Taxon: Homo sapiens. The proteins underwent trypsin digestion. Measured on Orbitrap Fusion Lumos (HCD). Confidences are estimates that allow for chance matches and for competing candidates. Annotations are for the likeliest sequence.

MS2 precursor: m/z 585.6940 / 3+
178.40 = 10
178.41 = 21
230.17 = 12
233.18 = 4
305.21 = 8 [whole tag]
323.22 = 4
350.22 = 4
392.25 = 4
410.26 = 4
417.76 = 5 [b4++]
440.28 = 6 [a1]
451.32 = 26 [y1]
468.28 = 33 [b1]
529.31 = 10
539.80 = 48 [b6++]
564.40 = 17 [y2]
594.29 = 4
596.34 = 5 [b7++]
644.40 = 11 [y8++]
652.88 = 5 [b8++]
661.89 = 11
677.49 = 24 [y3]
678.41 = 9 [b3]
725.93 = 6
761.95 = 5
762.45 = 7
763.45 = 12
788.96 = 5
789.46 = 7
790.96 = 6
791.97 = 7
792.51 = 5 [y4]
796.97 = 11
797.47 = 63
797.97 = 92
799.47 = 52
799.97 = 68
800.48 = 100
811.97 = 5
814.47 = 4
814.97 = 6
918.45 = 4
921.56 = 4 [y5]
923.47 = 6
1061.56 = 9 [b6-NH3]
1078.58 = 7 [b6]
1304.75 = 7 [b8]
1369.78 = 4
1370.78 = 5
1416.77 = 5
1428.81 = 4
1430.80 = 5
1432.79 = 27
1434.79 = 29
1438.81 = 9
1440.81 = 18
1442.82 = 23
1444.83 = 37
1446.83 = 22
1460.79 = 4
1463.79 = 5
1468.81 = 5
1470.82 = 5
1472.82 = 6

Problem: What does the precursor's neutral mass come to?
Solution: The neutral mass is 1754.060 Da, from (m/z − 1.00728) × 3.

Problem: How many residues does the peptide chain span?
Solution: The peptide is 9 residues long.

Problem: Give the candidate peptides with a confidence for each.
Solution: (tmtpro)-YPIREDLLK(tmtpro) (very high, 99%)

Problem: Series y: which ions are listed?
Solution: y1, y2, y3, y4, y5 and y8.